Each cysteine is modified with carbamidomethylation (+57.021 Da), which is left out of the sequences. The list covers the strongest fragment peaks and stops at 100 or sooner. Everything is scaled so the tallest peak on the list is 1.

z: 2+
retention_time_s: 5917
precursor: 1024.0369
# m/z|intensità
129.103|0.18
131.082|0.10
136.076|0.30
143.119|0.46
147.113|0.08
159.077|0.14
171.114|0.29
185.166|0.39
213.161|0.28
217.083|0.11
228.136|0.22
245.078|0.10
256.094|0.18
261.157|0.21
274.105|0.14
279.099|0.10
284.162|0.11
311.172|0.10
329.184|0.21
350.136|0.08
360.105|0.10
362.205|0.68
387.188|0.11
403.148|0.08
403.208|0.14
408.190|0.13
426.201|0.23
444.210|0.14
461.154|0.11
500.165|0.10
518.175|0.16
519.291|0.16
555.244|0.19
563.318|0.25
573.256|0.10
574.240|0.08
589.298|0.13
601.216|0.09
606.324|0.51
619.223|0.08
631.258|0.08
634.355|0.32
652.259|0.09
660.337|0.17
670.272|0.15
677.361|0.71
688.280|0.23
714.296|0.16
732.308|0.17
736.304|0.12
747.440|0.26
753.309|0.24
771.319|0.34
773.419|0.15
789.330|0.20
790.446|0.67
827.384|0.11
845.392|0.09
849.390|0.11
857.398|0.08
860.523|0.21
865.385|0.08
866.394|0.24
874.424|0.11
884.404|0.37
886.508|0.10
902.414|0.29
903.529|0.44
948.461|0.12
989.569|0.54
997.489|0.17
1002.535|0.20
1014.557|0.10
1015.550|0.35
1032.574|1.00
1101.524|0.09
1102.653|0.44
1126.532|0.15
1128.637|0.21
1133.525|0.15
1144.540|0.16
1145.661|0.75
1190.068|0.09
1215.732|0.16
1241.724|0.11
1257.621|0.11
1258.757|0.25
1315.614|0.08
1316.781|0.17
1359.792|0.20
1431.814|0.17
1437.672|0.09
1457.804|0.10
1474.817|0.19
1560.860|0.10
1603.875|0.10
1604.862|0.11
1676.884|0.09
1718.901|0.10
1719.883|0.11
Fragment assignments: 129.103 y1-H2O, 131.082 internal-GT-CO, 143.119 a2, 147.113 y1, 159.077 internal-GT, 171.114 b2, 217.083 internal-TD, 228.136 b3, 245.078 internal-DE, 256.094 internal-GTD-H2O, 274.105 internal-GTD, 311.172 b4-H2O, 329.184 b4, 360.105 internal-DED, 387.188 internal-LGTD, 403.148 internal-GTDE, 426.201 b5-H2O, 444.210 b5, 461.154 internal-TDED, 519.291 y4, 555.244 b6-H2O, 573.256 b6, 589.298 y5-NH3, 606.324 y5, 660.337 y6-NH3, 670.272 b7-H2O, 677.361 y6, 688.280 b7, 771.319 b8-H2O, 773.419 y7-NH3, 789.330 b8, 790.446 y7, 874.424 a9, 884.404 b9-H2O, 886.508 y8-NH3, 902.414 b9, 903.529 y8, 997.489 b10-H2O, 1014.557 y9-H2O, 1015.550 y9-NH3, 1032.574 y9, 1126.532 b11-H2O, 1128.637 y10-NH3, 1144.540 b11, 1145.661 y10, 1241.724 y11-NH3, 1257.621 b12, 1359.792 y12, 1457.804 y13-NH3, 1474.817 y13, 1603.875 y14, 1718.901 y15
Proposed peptide: GLGTDEDTLIEILASRTN(deam)K
Confidence in the match: 0.75
Close rivals: GLGTDEDTLIEILASR(cit)TNK (confidence 0.20)
From protein: Annexin A1 (ANXA1, P04083)
Location: 129-147
Taxon: Homo sapiens

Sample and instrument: The analysed material came from Homo sapiens. Sample conditions: material: saliva; clinical group: healthy. Digest: trypsin. Peptides were fragmented with HCD.